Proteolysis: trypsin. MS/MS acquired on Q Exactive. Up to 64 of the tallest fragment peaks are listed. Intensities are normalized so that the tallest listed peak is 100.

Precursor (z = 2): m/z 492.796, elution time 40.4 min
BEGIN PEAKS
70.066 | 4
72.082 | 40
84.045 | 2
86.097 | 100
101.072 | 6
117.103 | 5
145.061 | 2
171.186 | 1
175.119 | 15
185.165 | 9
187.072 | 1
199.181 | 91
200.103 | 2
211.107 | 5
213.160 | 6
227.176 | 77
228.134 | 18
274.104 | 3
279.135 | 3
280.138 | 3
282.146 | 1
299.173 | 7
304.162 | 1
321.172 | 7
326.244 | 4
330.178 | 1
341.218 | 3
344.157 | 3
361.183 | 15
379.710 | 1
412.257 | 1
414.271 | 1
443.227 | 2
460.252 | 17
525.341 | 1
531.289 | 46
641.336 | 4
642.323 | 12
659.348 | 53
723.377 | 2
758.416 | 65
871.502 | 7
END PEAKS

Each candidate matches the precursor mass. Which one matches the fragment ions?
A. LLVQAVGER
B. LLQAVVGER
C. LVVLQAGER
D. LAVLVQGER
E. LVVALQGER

Candidate A. Compare the matched b and y ions: 13 for A, 9 for B, 5 for C, 4 for D and 5 for E.

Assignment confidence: 99%
Identified fragments:
| m/z | ion |
|---|---|
| 72.08 | V immonium |
| 84.05 | E-H2O immonium |
| 86.10 | L/I immonium |
| 101.07 | Q immonium |
| 175.12 | y1 |
| 185.17 | int. LV-CO |
| 187.07 | int. GE |
| 199.18 | a2 |
| 200.10 | int. QA |
| 213.16 | int. LV |
| 227.18 | b2 |
| 228.13 | int. VQ |
| 299.17 | int. VQA |
| 304.16 | y2 |
| 321.17 | y6-H2O++ |
| 326.24 | b3 |
| 330.18 | y6++ |
| 341.22 | int. LVQ |
| 344.16 | y3-NH3 |
| 361.18 | y3 |
| 379.71 | y7++ |
| 412.26 | int. LVQA |
| 443.23 | y4-NH3 |
| 460.25 | y4 |
| 525.34 | b5 |
| 531.29 | y5 |
| 641.34 | y6-H2O |
| 642.32 | y6-NH3 |
| 659.35 | y6 |
| 758.42 | y7 |
| 871.50 | y8 |